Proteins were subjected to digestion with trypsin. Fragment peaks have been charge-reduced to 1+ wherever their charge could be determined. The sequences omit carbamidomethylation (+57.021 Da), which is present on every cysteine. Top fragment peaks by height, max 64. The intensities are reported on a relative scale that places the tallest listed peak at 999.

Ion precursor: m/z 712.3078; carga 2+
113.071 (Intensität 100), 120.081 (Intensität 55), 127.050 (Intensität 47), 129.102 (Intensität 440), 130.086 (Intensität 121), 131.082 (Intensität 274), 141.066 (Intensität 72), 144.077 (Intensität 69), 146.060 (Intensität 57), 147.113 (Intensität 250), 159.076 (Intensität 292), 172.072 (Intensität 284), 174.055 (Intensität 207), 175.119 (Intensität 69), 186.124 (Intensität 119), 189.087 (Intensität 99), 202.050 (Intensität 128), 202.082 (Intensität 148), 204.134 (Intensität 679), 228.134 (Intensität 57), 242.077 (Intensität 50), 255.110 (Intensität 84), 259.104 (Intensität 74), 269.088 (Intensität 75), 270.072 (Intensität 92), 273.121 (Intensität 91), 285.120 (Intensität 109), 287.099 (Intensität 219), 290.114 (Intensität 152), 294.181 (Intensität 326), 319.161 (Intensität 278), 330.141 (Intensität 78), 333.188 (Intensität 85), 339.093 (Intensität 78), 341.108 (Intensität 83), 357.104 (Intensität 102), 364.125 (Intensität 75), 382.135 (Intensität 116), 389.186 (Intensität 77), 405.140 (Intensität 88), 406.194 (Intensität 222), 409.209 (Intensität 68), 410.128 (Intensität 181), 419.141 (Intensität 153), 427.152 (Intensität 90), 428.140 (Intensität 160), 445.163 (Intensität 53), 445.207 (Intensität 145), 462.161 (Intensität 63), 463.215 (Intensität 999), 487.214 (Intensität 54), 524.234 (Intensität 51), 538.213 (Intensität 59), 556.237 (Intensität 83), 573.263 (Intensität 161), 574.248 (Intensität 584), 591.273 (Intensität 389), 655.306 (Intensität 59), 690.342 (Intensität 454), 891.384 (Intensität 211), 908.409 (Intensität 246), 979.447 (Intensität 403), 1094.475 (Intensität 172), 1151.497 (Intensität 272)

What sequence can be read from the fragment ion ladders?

The precursor's neutral mass is 1422.601 Da, given m/z 712.3078 and charge 2+.

y ions read from the C-terminal end; the starting point is water plus a proton (19.018):
y1 147.113: +128.095 = K
y2 204.134: +57.021 = G
y3 319.161: +115.027 = D
y4 406.194: +87.033 = S
y5 463.215: +57.021 = G
y6 591.273: +128.058 = Q
y7 690.342: +99.069 = V
y? 908.409: +218.067 = a gap, perhaps A + M(+15.99), or M + S
y? 979.447: +71.038 = A
y? 1094.475: +115.028 = D
y? 1151.497: +57.022 = G
Last y ion to whole peptide (MH+): 272.11 = a gap, not read here

b ions read from the N-terminal end; the starting point is a proton (1.007):
b2 159.076: +158.069 = a gap, perhaps A + S, or G + T
b3 273.121: +114.045 = N
b4 330.141: +57.020 = G

Reading, N- to C-terminus: <158.069>NGDA<218.067>VQGSDGK (unresolved stretches are given as masses).

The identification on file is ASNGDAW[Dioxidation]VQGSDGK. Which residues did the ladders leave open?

AS weighs 158.069, for the gap of 158.069.
W[Dioxidation] weighs 218.069, for the gap of 218.067.
Calculated mass 1422.601 Da; observed 1422.601 Da.

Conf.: probable
Assignments: 129.102 (y1-H2O) | 130.086 (y1-NH3) | 131.082 (a2) | 141.066 (b2-H2O) | 144.077 (int NG-CO) | 147.113 (y1) | 159.076 (b2) | 172.072 (int NG) | 186.124 (y2-H2O) | 202.082 (int SN) | 204.134 (y2) | 228.134 (int VQ) | 255.110 (b3-H2O) | 259.104 (int SNG) | 273.121 (b3) | 287.099 (int NGD) | 290.114 (int AW[Dioxidation]) | 319.161 (y3) | 330.141 (b4) | 405.140 (int DAW[Dioxidation]) | 406.194 (y4) | 428.140 (b5-NH3) | 445.207 (y5-H2O) | 462.161 (int GDAW[Dioxidation]) | 463.215 (y5) | 573.263 (y6-H2O) | 574.248 (y6-NH3) | 591.273 (y6) | 690.342 (y7) | 891.384 (y8-NH3) | 908.409 (y8) | 979.447 (y9) | 1094.475 (y10) | 1151.497 (y11)